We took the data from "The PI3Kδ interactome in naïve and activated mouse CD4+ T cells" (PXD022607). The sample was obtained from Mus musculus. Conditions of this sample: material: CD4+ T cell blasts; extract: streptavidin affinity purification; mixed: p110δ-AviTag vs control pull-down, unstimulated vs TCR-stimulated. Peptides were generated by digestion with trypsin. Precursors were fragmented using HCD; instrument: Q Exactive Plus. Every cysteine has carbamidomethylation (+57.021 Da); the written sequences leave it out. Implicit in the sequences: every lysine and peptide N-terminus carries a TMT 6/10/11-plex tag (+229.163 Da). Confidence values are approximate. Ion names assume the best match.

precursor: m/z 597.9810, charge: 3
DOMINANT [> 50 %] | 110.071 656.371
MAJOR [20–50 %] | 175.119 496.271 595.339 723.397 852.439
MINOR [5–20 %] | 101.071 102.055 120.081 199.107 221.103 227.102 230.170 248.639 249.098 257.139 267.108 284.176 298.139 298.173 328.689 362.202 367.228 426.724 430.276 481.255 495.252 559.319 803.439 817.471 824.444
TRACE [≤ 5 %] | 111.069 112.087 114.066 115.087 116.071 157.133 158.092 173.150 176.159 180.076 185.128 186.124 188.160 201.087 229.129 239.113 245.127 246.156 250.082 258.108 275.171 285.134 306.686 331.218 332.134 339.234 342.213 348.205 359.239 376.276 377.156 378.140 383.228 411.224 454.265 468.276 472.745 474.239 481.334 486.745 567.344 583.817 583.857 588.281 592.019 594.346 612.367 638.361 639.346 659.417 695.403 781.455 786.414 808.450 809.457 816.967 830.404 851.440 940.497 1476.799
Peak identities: {"101.071": "imm(Q)", "102.055": "imm(E)", "110.071": "imm(H)", "112.087": "imm(R-NH3)", "120.081": "imm(F)", "157.133": "internal-AL-CO", "158.092": "y1-NH3", "175.119": "y1", "185.128": "internal-AL", "199.107": "internal-PE-CO", "201.087": "internal-EA", "227.102": "internal-PE", "229.129": "y2-NH3", "230.170": "tag ion", "239.113": "internal-EH-CO", "245.127": "internal-FP", "246.156": "y2", "248.639": "b2²⁺", "249.098": "internal-EH-H2O", "257.139": "internal-HF-CO", "258.108": "internal-QE", "267.108": "internal-EH", "285.134": "internal-HF", "298.139": "internal-PEA", "298.173": "b3²⁺", "328.689": "y6²⁺", "339.234": "a1", "342.213": "y3-NH3", "359.239": "y3", "362.202": "b4²⁺", "367.228": "b1", "411.224": "internal-PEAL", "426.724": "b5²⁺", "430.276": "y4", "468.276": "a2", "495.252": "b6²⁺", "496.271": "b2", "559.319": "y5", "567.344": "a3", "595.339": "b3", "638.361": "y6-H2O", "639.346": "y6-NH3", "656.371": "y6", "695.403": "a4", "723.397": "b4", "786.414": "y7-NH3", "803.439": "y7", "824.444": "a5", "852.439": "b5", "940.497": "y8"}
Suggested sequence: HEVQEHFPEALAR, very strong
Modifications: only the fixed ones | Formula: C77[13C]4H123N22[15N]O23 | Monoisotopic mass: 1790.9267 Da | Error: -3.1 ppm | Intensity explained: 83% | Bond coverage: 12 of 12 | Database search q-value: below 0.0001 | Neutral mass: 1790.921 Da